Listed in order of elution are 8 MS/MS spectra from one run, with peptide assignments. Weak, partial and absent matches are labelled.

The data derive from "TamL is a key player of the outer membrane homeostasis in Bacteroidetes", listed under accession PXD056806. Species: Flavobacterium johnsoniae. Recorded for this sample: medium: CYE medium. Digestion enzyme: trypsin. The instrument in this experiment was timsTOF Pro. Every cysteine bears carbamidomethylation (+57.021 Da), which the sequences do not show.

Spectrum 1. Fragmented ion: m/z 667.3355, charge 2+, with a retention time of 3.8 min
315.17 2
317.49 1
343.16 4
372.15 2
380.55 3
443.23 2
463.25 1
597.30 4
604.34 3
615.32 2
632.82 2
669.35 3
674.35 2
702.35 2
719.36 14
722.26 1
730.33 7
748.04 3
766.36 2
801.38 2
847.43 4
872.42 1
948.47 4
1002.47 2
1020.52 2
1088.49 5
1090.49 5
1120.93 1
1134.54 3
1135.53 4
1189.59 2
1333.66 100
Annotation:
- b3, 315.17
- b6-H2O, 597.30
- y6, 604.34
- b6, 615.32
- a7, 702.35
- y7, 719.36
- b7, 730.33
- b8, 801.38
- y8, 847.43
- b9, 872.42
- y9, 948.47
- y10-NH3, 1002.47
- b11, 1088.49
- y11, 1134.54
- precursor, 1333.66
Likeliest peptide: AKDATQN[Deamidated]AATDVK
Probability correct: 99%
Mods: deamidation on N7
Backbone bonds with an ion: 9 of 12
Protein's organism: Flavobacterium johnsoniae

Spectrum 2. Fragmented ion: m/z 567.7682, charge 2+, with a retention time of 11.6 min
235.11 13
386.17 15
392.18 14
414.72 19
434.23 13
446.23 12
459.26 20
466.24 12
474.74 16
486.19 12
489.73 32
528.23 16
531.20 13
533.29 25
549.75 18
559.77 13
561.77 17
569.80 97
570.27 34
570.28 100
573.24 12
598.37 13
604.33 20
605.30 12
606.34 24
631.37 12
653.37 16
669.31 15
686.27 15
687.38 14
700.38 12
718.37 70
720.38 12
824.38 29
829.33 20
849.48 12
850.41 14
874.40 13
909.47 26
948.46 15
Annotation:
- y9²⁺, 474.74
- b5, 531.20
- y5, 533.29
- y6, 604.33
- y7, 718.37
- y9, 948.46
Likeliest peptide: DATQ[Deamidated]NAATDVK
Probability correct: 65%

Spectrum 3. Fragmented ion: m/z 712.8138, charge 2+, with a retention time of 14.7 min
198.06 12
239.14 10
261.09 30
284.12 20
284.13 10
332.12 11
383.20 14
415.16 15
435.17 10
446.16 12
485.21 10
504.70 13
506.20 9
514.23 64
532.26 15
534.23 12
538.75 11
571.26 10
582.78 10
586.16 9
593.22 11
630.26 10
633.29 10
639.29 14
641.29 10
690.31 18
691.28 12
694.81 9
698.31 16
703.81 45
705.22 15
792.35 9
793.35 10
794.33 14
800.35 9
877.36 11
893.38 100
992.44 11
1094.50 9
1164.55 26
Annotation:
- b2, 261.09
- b3, 332.12
- b4-H2O, 415.16
- y4, 506.20
- b5-H2O, 514.23
- y11²⁺, 582.78
- b6, 633.29
- y6, 691.28
- precursor-H2O²⁺, 703.81
- y7, 792.35
- y7 M+1, 793.35
- y8, 893.38
- y9, 992.44
- y11, 1164.55
Likeliest peptide: MEATVTTANN[Deamidated]DEK
Probability correct: 80%
Next best: MEATVTTAN[Deamidated]NDEK (15%)

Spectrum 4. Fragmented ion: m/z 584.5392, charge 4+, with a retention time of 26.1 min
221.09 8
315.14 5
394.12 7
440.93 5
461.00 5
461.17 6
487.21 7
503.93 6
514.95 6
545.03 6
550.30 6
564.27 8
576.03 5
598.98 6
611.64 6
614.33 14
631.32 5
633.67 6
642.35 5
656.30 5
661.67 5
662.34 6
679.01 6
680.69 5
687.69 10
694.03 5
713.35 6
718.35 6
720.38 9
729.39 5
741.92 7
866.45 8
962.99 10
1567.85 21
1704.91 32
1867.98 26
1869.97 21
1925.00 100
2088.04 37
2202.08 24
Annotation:
- b2, 221.09
- y3-NH3, 394.12
- b10²⁺, 564.27
- b17²⁺, 962.99
- b15, 1704.91
- b16, 1867.98
- b17, 1925.00
- b18, 2088.04
- b19, 2202.08
Likeliest peptide: GYHGAPQRPYKPRPVYGYND
Probability correct: 25%

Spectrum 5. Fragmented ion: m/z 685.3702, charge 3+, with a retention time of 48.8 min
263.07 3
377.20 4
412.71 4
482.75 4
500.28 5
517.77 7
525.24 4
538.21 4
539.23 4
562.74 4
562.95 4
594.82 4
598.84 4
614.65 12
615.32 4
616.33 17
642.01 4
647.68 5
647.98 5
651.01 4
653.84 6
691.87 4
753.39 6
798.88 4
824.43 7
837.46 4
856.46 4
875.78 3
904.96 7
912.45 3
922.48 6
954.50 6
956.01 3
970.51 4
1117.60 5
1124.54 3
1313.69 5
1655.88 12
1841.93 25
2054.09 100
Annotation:
- y7²⁺, 377.20
- y8²⁺, 412.71
- b5, 500.28
- y18³⁺, 614.65
- y6, 616.33
- y7, 753.39
- y8, 824.43
- b18²⁺, 904.96
- y18-H2O²⁺, 912.45
- b19²⁺, 954.50
- b11, 1117.60
- y16, 1655.88
- y18, 1841.93
- precursor, 2054.09
Likeliest peptide: IVGETGGKDFIIAHPSAN[Deamidated]VK
Probability correct: 85%
Mods: deamidation on N18
Backbone bonds with an ion: 9 of 19

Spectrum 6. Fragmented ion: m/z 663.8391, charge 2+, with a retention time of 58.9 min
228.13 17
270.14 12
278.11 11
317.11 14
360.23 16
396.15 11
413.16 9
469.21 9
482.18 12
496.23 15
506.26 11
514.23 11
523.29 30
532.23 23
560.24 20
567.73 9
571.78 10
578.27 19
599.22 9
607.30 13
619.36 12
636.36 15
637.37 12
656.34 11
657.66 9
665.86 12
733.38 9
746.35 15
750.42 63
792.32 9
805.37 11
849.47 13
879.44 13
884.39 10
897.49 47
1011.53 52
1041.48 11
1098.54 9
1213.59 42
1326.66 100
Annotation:
- internal-NL, 228.13
- y3, 360.23
- b4-NH3, 413.16
- y4, 523.29
- b5-NH3, 560.24
- y10²⁺, 607.30
- y5-NH3, 619.36
- y5, 636.36
- y6, 750.42
- y7, 897.49
- y8, 1011.53
- y10, 1213.59
Likeliest peptide: LN[Deamidated]SNFNLYNVK
Probability correct: 80%

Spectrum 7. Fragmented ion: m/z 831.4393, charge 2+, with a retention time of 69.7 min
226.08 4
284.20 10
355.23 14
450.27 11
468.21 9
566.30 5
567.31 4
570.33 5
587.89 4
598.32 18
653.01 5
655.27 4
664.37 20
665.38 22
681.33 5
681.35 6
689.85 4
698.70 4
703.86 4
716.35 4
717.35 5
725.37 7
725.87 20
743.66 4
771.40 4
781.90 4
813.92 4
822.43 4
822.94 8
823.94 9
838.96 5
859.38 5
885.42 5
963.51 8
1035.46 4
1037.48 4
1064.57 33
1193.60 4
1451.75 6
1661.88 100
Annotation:
- b3, 284.20
- b4, 355.23
- y4, 450.27
- a6, 570.33
- b6, 598.32
- y6, 664.37
- y13-NH3²⁺, 681.33
- b7-H2O, 681.35
- y13²⁺, 689.85
- y14-H2O²⁺, 716.35
- y14²⁺, 725.37
- y15²⁺, 781.90
- precursor-H2O²⁺, 822.43
- precursor-NH3²⁺, 822.94
- b9, 885.42
- y9, 963.51
- y10, 1064.57
- y11, 1193.60
- precursor, 1661.88
Likeliest peptide: VIAANETGEIVN[Deamidated]GFVK
Probability correct: 98%
Mods: deamidation on N12
Backbone bonds with an ion: 10 of 15

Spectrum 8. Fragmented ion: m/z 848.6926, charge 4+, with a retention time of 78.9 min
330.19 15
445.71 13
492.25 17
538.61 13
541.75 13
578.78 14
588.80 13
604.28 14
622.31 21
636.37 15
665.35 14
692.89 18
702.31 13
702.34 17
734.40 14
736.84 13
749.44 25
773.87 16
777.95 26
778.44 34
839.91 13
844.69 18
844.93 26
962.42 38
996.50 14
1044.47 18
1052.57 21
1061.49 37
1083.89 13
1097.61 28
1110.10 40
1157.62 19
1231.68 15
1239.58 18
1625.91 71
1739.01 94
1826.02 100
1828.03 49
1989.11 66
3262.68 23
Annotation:
- b10-H2O²⁺, 578.78
- y12²⁺, 692.89
- b12²⁺, 702.34
- y13²⁺, 749.44
- y14²⁺, 777.95
- y14²⁺ M+1, 778.44
- b8, 962.42
- b9-NH3, 1044.47
- y19²⁺, 1052.57
- b9, 1061.49
- y21-NH3²⁺, 1157.62
- y15, 1625.91
- y16, 1739.01
- y17, 1826.02
- y18, 1989.11
Likeliest peptide: NFDKDNIDVLNN[Deamidated]YSIAGLNPDDIKDITILK
Probability correct: 45%
Next best: NFDKDNIDVLNNYSIAGLNPDDIKDITILK with an M+1 precursor (35%); NFDKDNIDVLN[Deamidated]NYSIAGLNPDDIKDITILK (5%)
Protein's organism: Flavobacterium johnsoniae